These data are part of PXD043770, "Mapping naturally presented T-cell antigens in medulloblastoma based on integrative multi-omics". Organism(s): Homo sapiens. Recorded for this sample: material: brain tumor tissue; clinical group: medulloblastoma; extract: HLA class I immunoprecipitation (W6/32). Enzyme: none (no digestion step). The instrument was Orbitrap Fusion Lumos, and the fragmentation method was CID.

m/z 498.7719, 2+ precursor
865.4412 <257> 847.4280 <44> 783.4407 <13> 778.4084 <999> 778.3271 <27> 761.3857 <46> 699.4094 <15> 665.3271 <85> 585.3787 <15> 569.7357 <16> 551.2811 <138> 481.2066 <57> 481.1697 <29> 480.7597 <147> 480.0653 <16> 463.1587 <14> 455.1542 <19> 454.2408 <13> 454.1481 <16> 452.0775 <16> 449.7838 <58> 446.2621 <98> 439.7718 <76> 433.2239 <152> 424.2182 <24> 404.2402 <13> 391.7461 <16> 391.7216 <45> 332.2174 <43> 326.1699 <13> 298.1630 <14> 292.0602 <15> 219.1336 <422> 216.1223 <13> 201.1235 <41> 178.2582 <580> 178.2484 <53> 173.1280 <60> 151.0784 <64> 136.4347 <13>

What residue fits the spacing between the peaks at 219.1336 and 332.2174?
Delta = 113.0838; match: leucine or isoleucine (L/I) (residue mass 113.0841).

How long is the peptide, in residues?
9 residues in total.

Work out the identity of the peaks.
y2 +SL = 219.1336, y3 +I = 332.2174, y4 +N = 446.2621, b3 +LPD = 326.1699, b5 +PQ = 551.2811, b6 +N = 665.3271, b7 +I = 778.4084, b8 +S = 865.4412, y2-18 = 201.1235, b7-17 = 761.3857, b8-18 = 847.4280

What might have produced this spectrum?
LPDPQNISL
Reliability: high